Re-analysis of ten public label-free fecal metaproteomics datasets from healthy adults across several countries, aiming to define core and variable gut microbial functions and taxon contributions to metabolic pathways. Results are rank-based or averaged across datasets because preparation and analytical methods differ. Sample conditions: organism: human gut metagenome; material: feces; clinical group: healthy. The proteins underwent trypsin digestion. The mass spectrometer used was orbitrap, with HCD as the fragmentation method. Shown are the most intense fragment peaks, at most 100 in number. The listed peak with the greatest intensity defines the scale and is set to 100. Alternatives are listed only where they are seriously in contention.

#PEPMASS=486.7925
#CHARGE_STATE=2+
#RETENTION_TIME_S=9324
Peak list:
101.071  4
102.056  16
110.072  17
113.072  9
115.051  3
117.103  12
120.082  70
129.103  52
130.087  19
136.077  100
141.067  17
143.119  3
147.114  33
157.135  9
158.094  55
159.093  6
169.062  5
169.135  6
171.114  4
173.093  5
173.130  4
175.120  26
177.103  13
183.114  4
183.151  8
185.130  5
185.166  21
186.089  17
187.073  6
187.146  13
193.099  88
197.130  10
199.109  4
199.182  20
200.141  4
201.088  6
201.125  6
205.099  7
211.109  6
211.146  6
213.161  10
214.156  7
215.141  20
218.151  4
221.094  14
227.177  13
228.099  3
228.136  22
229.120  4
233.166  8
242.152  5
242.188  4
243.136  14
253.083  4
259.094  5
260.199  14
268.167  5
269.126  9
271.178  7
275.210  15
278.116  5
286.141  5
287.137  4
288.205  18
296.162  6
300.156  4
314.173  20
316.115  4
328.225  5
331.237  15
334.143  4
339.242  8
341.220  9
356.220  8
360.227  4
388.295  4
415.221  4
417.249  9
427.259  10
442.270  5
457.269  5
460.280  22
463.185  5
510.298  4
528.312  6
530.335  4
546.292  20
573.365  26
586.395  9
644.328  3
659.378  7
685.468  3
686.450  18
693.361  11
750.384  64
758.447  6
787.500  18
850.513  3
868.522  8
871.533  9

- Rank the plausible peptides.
  1. NATLIEAIK: very strong, 99%

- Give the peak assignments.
  102.056 → Imm-E
129.103 → y1-H2O
130.087 → y1-NH3
147.114 → y1
158.094 → a2
169.062 → b2-NH3
186.089 → b2
242.188 → y2-H2O
260.199 → y2
269.126 → b3-H2O
287.137 → b3
331.237 → y3
442.270 → y4-H2O
460.280 → y4
573.365 → y5
686.450 → y6
787.500 → y7